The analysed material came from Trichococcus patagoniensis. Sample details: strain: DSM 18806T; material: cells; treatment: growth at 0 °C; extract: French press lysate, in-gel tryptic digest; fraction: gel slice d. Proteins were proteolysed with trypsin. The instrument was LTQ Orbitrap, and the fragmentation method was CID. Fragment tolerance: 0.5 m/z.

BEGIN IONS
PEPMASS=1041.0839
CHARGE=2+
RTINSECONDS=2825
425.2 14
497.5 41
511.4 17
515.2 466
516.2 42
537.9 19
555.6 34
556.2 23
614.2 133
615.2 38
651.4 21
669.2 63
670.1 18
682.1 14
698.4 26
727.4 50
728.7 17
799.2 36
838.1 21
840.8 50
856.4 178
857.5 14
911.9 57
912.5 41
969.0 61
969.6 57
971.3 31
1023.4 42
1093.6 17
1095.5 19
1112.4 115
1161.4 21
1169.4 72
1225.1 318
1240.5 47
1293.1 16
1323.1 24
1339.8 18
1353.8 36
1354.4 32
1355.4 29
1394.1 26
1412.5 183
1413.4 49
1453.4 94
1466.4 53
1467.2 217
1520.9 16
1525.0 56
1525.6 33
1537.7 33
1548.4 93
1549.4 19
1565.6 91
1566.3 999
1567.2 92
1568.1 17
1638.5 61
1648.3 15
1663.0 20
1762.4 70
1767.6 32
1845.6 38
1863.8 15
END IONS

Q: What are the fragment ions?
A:
* 515.2 = y(5)
* 516.2 = y(5) M+1
* 556.2 = b(5)
* 614.2 = y(6)
* 615.2 = y(6) M+1
* 651.4 = b(6)-H2O
* 669.2 = b(6)
* 670.1 = b(6) M+1
* 727.4 = y(7)
* 856.4 = y(8)
* 857.5 = y(8) M+1
* 912.5 = b(9)
* 969.6 = y(9)
* 1112.4 = b(11)
* 1169.4 = y(11)
* 1240.5 = y(12)
* 1354.4 = b(13)
* 1355.4 = b(13) M+1
* 1412.5 = y(14)
* 1413.4 = y(14) M+1
* 1525.6 = y(15)
* 1863.8 = b(18)

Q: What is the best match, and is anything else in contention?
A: LAEEILGDAEAIELVPVTAK, probability 0.99

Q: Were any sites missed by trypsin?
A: None.

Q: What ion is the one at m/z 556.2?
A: The ion observed at m/z 556.2 is b(5). It represents the first 5 residues (LAEEI), charge 1+.

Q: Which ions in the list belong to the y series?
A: y5, y6, y7, y8, y9, y11, y12, y14 and y15.